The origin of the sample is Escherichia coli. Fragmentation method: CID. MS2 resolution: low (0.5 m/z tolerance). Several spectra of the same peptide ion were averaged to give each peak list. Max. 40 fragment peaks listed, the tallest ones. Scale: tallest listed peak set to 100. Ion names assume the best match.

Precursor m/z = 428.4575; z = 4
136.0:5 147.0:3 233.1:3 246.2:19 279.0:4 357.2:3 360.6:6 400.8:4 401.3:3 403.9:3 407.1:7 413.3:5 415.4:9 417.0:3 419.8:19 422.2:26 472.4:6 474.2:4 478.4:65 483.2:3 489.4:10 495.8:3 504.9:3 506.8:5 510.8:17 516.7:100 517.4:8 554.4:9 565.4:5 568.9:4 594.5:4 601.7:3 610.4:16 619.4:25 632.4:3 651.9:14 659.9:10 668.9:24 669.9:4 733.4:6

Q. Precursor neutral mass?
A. 1709.801 Da, the result of (m/z minus 1.00728) times 4.

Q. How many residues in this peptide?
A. Residue count: 15.

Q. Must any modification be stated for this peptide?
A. None.

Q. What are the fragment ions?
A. 147.0 is y1 +K, 246.2 is y2 +V, 632.4 is y6, 554.4 is y10^2+, 478.4 is y13^3+ +STH, 516.7 is y14^3+ +D, 279.0 is b2 +YD, 568.9 is b10^2+, 619.4 is b11^2+ +T, 668.9 is b12^2+ +V, 733.4 is b13^2+ +E, 489.4 is b13^3+, 357.2 is y3-18, 610.4 is b11-18^2+, 659.9 is b12-18^2+

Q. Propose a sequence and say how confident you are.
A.
  YDSTHGRFDGTVEVK (confident, 99%)

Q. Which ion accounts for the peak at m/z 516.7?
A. m/z 516.7 is identified as y14^3+, representing the last 14 residues (DSTHGRFDGTVEVK), charge 3+.